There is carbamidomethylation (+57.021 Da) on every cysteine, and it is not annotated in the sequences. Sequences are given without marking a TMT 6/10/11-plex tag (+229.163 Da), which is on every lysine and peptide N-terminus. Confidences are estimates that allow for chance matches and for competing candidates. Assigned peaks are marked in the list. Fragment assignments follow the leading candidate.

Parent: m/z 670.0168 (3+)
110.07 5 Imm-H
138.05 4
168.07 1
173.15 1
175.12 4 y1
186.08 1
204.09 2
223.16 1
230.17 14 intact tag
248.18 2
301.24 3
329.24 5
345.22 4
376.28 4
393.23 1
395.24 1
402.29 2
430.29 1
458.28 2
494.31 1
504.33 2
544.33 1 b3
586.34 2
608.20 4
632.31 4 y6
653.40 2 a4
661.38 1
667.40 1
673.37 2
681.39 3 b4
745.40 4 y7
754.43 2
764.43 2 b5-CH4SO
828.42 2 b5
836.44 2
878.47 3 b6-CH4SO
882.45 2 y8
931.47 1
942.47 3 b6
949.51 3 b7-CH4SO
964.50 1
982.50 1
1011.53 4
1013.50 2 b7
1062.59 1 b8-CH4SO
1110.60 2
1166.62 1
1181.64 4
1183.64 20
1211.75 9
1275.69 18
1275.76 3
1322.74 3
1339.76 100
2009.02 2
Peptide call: LNSHM(ox)NALHLGSQANR (0.90)
Formula: C80[13C]4H139N28[15N]O26S | Calculated monoisotopic mass: 2007.0271 Da | Matched intensity: 19% | Bonds covered: 9 of 15 | Organism: Homo sapiens | Neutral mass: 2007.029 Da

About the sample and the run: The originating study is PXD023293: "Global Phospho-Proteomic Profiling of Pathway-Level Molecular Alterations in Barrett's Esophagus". Sample: Homo sapiens. The sample: material: esophageal biopsy; multiplexed: Barrett's esophagus, paired adjacent normal and non-Barrett's control biopsies. Digested with trypsin. Acquisition instrument: Q Exactive HF-X. Fragments with a clear isotope pattern were recalculated as singly charged ions.